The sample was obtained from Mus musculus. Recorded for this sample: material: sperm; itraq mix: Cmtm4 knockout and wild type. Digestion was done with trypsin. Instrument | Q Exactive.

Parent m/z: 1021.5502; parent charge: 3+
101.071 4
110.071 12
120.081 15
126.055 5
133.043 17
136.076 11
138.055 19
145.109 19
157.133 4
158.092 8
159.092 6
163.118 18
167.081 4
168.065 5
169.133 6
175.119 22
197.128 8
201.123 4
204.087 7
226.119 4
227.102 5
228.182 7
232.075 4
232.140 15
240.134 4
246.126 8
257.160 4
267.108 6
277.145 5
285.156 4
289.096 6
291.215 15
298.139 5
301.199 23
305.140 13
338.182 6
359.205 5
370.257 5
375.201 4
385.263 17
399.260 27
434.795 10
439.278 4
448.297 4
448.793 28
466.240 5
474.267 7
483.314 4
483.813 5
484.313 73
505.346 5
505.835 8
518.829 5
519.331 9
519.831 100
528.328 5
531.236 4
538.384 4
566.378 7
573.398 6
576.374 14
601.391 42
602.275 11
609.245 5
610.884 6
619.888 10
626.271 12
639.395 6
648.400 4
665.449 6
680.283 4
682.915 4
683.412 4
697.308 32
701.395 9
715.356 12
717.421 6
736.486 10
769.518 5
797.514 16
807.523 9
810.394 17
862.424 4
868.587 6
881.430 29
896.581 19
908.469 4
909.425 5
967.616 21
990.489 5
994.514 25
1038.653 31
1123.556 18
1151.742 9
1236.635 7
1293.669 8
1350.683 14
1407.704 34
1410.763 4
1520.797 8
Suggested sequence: [iTRAQ4plex]-SPK[iTRAQ4plex]PVVAAISGSC[Carbamidomethyl]LGGGLELAIAC[Carbamidomethyl]QYR (almost certain)
Modifications: an iTRAQ 4-plex tag on the N-terminus, an iTRAQ 4-plex tag on K3, carbamidomethylation on C13 and carbamidomethylation on C24
Chemical formula: C128[13C]6H224N36[15N]2O39S2
Calculated monoisotopic mass: 3061.6296 Da
Backbone bonds with an ion: 23 of 26
Source protein: Trifunctional enzyme subunit alpha, mitochondrial (Hadha, Q8BMS1)
Protein positions: 133-159
Measured neutral mass: 3061.629 Da
Order taken from the database: P2-K3, P4-V5, S12-C13
Identified fragments:
- 101.071: imm. Q
- 133.043: imm. C(cam)
- 136.076: imm. Y
- 145.109: tag ion
- 158.092: y1-NH3
- 169.133: int. PV-CO
- 175.119: y1
- 197.128: int. PV
- 201.123: int. IS
- 232.075: int. AC[Carbamidomethyl]
- 232.140: b1
- 285.156: int. LGGG
- 289.096: int. C[Carbamidomethyl]Q
- 301.199: b3^2
- 338.182: y2
- 370.257: int. PK[iTRAQ4plex]
- 399.260: b5^2
- 448.793: b6^2
- 466.240: y3
- 484.313: b7^2
- 519.831: b8^2
- 566.378: int. PK[iTRAQ4plex]PV
- 573.398: a3
- 576.374: b9^2
- 601.391: b3
- 609.245: y4-NH3
- 610.884: b10-H2O^2
- 619.888: b10^2
- 626.271: y4
- 639.395: b11-H2O^2
- 648.400: b11^2
- 665.449: int. PK[iTRAQ4plex]PVV
- 680.283: y5-NH3
- 682.915: b12-H2O^2
- 683.412: b12-H2O^2+i
- 697.308: y5
- 736.486: int. PK[iTRAQ4plex]PVVA
- 769.518: a5
- 797.514: b5
- 810.394: y6
- 868.587: a6
- 881.430: y7
- 896.581: b6
- 967.616: b7
- 994.514: y8
- 1038.653: b8
- 1123.556: y9
- 1151.742: b9
- 1236.635: y10
- 1293.669: y11
- 1350.683: y12
- 1407.704: y13
- 1520.797: y14